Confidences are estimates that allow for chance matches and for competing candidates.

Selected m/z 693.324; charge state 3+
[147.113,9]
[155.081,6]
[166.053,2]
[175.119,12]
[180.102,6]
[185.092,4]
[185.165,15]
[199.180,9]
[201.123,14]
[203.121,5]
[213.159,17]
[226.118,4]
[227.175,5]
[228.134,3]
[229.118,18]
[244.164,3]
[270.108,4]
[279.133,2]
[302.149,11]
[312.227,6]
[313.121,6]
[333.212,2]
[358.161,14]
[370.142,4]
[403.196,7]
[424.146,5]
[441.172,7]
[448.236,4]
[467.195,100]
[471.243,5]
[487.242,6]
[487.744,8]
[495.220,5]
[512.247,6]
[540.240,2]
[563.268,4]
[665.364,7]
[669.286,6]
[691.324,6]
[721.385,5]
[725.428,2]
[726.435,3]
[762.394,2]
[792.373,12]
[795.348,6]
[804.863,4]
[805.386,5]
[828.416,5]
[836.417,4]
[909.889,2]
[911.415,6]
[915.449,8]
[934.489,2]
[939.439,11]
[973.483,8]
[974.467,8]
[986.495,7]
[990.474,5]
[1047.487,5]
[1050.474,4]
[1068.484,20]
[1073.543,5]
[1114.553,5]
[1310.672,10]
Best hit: VEELPGDNGVEFTQDDSVK
Chance of being right: 0.99
Chemical formula: C88H136N22O36
Calculated monoisotopic mass: 2076.9488 Da
Cleavages seen: 12 of 18
Protein: F-box only protein 2 (Fbxo2, Q80UW2)
Residues: 152-170
Measured neutral mass: 2076.950 Da
Order not fixed by the main ion series: V1-E2, P5-G9, S17-V18
Ion assignments: y1 (147.113) | a2 (201.123) | b2 (229.118) | PGD internal (270.108) | y3 (333.212) | b3 (358.161) | PGDNG internal (441.172) | y4 (448.236) | b4 (471.243) | PGDNGV internal (540.240) | y5 (563.268) | y6 (691.324) | y7 (792.373) | b9 (911.415) | y8 (939.439) | y9-H2O (1050.474) | y9 (1068.484)

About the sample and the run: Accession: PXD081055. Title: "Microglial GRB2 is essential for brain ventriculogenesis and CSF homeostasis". Organism of origin: Mus musculus. Sample details: material: whole brain; genotype: wild type (Grb2 fl/fl control). Protease for the digest: trypsin. Instrument: Q Exactive Plus; fragmentation: HCD.